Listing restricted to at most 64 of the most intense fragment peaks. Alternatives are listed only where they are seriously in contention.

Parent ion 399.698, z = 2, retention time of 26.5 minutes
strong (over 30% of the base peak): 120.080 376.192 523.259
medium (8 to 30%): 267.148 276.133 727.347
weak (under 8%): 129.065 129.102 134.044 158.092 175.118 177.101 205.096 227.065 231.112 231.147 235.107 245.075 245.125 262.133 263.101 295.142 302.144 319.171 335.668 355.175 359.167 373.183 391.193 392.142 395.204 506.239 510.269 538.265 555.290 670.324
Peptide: AGFFGGSR
Estimated confidence: 99%
Alternatives: -
Modified residues: none; Chemical formula: C36H51N11O10; Calculated mass: 797.3820 Da; Bond coverage: 6 of 7; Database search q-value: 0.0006; Protein: Guanyl-specific ribonuclease pgl-3 (pgl-3, G5EBV6); Precursor neutral mass: 797.381 Da
Ions assigned: 120.080 is F immonium, 129.065 is b2, 158.092 is y1-NH3, 175.118 is y1, 177.101 is internal GF-CO, 205.096 is internal GF, 245.125 is y2-NH3, 262.133 is y5^2, 267.148 is internal FF-CO, 276.133 is b3, 295.142 is internal FF, 302.144 is y3-NH3, 319.171 is y3, 335.668 is y6^2, 355.175 is y7-H2O^2, 359.167 is y4-NH3, 376.192 is y4, 523.259 is y5, 670.324 is y6, 727.347 is y7

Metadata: Sample species: Caenorhabditis elegans. Conditions of this sample: material: embryos; treatment: heat stress (26 °C); extract: GFP-Trap immunoprecipitation. Proteins were proteolysed with trypsin. How were the spectra acquired? On Orbitrap Exploris 480, using HCD.